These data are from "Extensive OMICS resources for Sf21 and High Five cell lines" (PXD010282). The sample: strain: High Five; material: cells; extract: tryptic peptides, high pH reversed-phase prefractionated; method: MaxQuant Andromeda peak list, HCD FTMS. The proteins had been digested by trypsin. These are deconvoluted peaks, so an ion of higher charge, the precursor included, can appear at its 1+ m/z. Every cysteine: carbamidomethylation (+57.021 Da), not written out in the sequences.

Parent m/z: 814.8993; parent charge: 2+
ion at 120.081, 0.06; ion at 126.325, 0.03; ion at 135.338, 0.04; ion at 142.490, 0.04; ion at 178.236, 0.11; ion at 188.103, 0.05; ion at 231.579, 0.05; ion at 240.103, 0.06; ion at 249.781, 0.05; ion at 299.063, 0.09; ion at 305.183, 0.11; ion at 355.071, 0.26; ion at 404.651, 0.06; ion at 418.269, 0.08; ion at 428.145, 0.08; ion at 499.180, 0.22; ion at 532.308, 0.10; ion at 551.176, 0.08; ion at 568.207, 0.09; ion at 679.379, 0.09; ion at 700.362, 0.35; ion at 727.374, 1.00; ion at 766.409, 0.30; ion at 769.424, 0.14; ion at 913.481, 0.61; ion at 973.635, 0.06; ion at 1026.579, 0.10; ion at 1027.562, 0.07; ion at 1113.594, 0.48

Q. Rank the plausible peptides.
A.
1) QSDNASIFSFNLGTK, 0.99

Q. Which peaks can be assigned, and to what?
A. 120.081 is F immonium; 188.103 is a2; 305.183 is y3; 418.269 is y4; 428.145 is b4-NH3; 499.180 is b5-NH3; 532.308 is y5; 679.379 is y6; 766.409 is y7; 913.481 is y8; 1026.579 is y9; 1113.594 is y10

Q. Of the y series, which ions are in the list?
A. y3, y4, y5, y6, y7, y8, y9 and y10.

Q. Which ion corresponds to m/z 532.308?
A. What appears at m/z 532.308 is y5, namely the last 5 residues (NLGTK), charge 1+.

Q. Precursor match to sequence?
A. Calculated m/z 814.8994 implies an error of -0.1 ppm.